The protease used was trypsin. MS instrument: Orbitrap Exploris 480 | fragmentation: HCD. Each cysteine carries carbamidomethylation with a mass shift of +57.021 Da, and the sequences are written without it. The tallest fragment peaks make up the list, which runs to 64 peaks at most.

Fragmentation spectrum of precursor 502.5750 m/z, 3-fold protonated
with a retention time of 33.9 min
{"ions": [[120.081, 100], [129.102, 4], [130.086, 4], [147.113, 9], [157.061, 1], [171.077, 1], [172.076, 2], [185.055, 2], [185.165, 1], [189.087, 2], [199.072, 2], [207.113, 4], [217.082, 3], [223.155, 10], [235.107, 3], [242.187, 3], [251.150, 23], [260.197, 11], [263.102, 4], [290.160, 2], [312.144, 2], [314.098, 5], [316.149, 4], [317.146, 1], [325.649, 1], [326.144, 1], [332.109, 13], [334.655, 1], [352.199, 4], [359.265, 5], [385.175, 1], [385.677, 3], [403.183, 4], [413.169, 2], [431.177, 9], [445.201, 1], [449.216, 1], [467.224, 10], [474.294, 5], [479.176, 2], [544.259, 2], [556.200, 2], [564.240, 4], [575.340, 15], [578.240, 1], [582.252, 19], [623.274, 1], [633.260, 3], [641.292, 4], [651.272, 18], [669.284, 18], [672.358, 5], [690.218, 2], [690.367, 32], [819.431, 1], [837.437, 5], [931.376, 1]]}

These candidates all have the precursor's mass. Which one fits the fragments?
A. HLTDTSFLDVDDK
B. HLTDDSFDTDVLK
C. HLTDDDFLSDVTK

Select B (HLTDDSFDTDVLK). For the b and y ions, the match counts are 5 for A, 13 for B and 5 for C.

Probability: 0.99
Explained peaks:
m/z 120.081: immonium F
m/z 129.102: y1-H2O
m/z 130.086: y1-NH3
m/z 147.113: y1
m/z 189.087: int(TD-CO)
m/z 199.072: int(TD-H2O)
m/z 207.113: int(SF-CO)
m/z 217.082: int(TD)
m/z 223.155: a2
m/z 235.107: int(SF)
m/z 242.187: y2-H2O
m/z 251.150: b2
m/z 260.197: y2
m/z 263.102: int(FD)
m/z 314.098: int(TDD-H2O)
m/z 316.149: int(TDV)
m/z 326.144: b6-H2O^2
m/z 332.109: int(TDD)
m/z 352.199: b3
m/z 359.265: y3
m/z 431.177: int(DTDV)
m/z 449.216: b4-H2O
m/z 467.224: b4
m/z 474.294: y4
m/z 479.176: int(FDTD)
m/z 564.240: b5-H2O
m/z 575.340: y5
m/z 582.252: b5
m/z 641.292: a6
m/z 651.272: b6-H2O
m/z 669.284: b6
m/z 672.358: y6-H2O
m/z 690.367: y6
m/z 819.431: y7-H2O
m/z 837.437: y7
m/z 931.376: b8